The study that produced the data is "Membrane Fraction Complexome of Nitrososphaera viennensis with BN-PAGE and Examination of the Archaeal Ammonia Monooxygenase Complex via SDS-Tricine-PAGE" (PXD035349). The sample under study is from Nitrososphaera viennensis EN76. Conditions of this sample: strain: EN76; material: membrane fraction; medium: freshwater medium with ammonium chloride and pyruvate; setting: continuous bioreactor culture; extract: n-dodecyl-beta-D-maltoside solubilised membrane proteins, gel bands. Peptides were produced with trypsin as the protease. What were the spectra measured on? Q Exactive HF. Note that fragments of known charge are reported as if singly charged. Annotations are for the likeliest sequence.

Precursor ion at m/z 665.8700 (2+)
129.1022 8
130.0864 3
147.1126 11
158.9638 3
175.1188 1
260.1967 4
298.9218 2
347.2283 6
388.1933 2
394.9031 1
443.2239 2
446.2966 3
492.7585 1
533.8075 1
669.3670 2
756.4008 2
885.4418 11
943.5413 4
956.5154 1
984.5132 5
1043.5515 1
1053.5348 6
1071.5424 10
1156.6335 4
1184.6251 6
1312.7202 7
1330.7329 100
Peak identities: [(129.1022, "y1-H2O+"), (130.0864, "y1-NH3+"), (147.1126, "y1+"), (260.1967, "y2+"), (347.2283, "y3+"), (388.1933, "b4+"), (443.2239, "b9++"), (446.2966, "y4+"), (492.7585, "b10++"), (669.3670, "b7+"), (756.4008, "b8+"), (885.4418, "b9+"), (943.5413, "y9+"), (956.5154, "a10+"), (984.5132, "b10+"), (1043.5515, "a11+"), (1053.5348, "b11-H2O+"), (1071.5424, "b11+"), (1156.6335, "a12+"), (1184.6251, "b12+"), (1330.7329, "precursor+")]
Ranked matches:
1. GSSRPALSEVSLK (prob. 99%)
Modifications: none
Molecular formula: C56H99N17O20
Calculated mass: 1329.7252 Da
Explained intensity: 93%
Organism: Nitrososphaera viennensis
Measured neutral mass: 1329.725 Da